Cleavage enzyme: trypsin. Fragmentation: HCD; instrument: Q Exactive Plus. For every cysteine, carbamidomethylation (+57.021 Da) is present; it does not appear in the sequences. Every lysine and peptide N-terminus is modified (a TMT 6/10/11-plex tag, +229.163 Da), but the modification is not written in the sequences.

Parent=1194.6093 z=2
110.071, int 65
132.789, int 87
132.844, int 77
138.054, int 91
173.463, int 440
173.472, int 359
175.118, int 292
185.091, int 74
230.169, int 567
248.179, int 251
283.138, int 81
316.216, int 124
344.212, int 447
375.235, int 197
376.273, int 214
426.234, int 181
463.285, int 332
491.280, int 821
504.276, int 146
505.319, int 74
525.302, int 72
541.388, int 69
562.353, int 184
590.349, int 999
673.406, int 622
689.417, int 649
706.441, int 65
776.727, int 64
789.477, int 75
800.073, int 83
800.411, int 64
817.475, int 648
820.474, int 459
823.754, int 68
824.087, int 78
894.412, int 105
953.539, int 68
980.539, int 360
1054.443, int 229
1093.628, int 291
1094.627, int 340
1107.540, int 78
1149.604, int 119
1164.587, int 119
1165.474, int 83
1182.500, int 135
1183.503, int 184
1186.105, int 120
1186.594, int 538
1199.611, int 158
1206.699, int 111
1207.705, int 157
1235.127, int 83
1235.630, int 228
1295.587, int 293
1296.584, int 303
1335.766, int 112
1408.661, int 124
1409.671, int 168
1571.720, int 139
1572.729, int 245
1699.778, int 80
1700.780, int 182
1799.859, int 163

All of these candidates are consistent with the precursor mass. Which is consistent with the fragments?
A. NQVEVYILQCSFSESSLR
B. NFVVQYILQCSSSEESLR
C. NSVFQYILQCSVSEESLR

B

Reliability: very high
Ions assigned: 175.118 (y1); 230.169 (cleaved tag); 316.216 (a1); 344.212 (b1); 375.235 (y3); 463.285 (a2); 491.280 (b2); 504.276 (y4); 562.353 (a3); 590.349 (b3); 689.417 (b4); 789.477 (a5); 817.475 (b5); 894.412 (y8); 980.539 (b6); 1054.443 (y9); 1093.628 (b7); 1094.627 (b7 iso1); 1165.474 (y10-NH3); 1182.500 (y10); 1183.503 (y10 iso1); 1206.699 (b8); 1207.705 (b8 iso1); 1295.587 (y11); 1296.584 (y11 iso1); 1408.661 (y12); 1409.671 (y12 iso1); 1571.720 (y13); 1572.729 (y13 iso1); 1699.778 (y14)